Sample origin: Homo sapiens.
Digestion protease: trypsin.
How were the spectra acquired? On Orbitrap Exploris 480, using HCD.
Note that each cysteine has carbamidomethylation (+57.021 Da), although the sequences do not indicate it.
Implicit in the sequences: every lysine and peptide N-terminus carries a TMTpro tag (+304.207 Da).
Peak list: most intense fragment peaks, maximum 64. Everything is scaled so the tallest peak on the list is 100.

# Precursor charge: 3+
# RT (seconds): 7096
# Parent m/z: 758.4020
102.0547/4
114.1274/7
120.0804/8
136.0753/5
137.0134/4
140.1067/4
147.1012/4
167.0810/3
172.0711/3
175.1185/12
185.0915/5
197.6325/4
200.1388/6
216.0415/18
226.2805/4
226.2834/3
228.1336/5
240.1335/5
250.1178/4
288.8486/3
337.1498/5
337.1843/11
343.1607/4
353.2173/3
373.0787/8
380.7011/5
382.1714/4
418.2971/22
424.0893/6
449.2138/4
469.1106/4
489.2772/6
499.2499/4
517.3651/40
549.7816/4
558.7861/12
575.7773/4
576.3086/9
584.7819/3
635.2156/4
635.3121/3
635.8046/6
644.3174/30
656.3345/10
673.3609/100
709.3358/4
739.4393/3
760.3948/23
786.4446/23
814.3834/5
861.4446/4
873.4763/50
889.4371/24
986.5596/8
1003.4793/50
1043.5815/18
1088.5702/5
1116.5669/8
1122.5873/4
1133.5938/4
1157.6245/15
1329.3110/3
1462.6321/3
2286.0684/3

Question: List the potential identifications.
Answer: {"LVY[Phospho]ENINGLSIPSASGVR": 0.99}

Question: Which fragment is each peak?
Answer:
102.0547 imm. E
136.0753 imm. Y
167.0810 internal PS-H2O
172.0711 internal NG
175.1185 y1
185.0915 internal PS
200.1388 internal NI-CO
216.0415 imm. Y(ph)
228.1336 internal NI
337.1843 y7++
343.1607 internal PSAS
373.0787 internal Y[Phospho]E
418.2971 b1
489.2772 y5
499.2499 internal PSASGV
517.3651 b2
576.3086 y6
656.3345 y7-NH3
673.3609 y7
760.3948 b3
786.4446 y8
861.4446 a4
873.4763 y9
889.4371 b4
986.5596 y10
1003.4793 b5
1043.5815 y11
1088.5702 a6
1116.5669 b6
1157.6245 y12

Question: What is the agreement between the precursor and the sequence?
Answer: The m/z should be 758.4002 in theory, so the error is +2.3 ppm.

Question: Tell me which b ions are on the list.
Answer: b1, b2, b3, b4, b5 and b6.

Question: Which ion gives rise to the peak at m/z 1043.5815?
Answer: At m/z 1043.5815: y11, corresponding to the last 11 residues (GLSIPSASGVR), charge 1+.